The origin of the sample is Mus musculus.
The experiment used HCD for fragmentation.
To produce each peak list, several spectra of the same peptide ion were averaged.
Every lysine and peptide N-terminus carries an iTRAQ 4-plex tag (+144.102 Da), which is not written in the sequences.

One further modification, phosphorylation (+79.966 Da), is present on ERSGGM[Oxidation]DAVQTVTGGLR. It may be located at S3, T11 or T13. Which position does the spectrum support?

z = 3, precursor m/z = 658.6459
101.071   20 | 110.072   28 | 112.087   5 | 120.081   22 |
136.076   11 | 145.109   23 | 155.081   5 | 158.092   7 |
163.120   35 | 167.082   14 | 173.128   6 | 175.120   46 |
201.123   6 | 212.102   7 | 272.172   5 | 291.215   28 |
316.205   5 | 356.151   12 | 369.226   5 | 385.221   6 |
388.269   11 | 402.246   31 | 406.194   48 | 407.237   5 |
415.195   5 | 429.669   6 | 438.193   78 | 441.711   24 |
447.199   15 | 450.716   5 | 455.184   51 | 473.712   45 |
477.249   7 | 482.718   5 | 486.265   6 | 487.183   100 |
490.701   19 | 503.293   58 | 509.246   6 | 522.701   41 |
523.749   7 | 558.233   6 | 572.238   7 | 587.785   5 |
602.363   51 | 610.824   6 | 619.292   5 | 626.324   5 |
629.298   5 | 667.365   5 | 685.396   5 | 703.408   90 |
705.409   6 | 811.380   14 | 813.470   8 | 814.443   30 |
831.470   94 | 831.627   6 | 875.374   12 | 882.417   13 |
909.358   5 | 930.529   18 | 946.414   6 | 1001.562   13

b7++ at 487.183, y7 at 703.408 and y8 at 831.470 can be matched with the modification on S3, but not with it on T11. S3 fits b7++ at 487.183, y7 at 703.408 and y8 at 831.470; the alternative, T13, fails to. The modification lies on S3, hence ERS[Phospho]GGM[Oxidation]DAVQTVTGGLR.

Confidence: 99%
Peak assignments:
imm. Q	101.071
imm. R-NH3	112.087
intact tag	145.109
y1-NH3	158.092
internal TV-CO	173.128
y1	175.120
internal TV	201.123
b5++	356.151
y4-NH3	385.221
y4	402.246
y8-H2O++	407.237
b6++	429.669
b7-H3PO4++	438.193
b8-H3PO4++	473.712
y5-NH3	486.265
b7++	487.183
y5	503.293
b8++	522.701
b9++	572.238
y6	602.363
y7-H2O	685.396
y7	703.408
y8-NH3	814.443
y8	831.470
b7-H3PO4	875.374
b7-CH4SO	909.358
y9	930.529
b8-H3PO4	946.414
y10	1001.562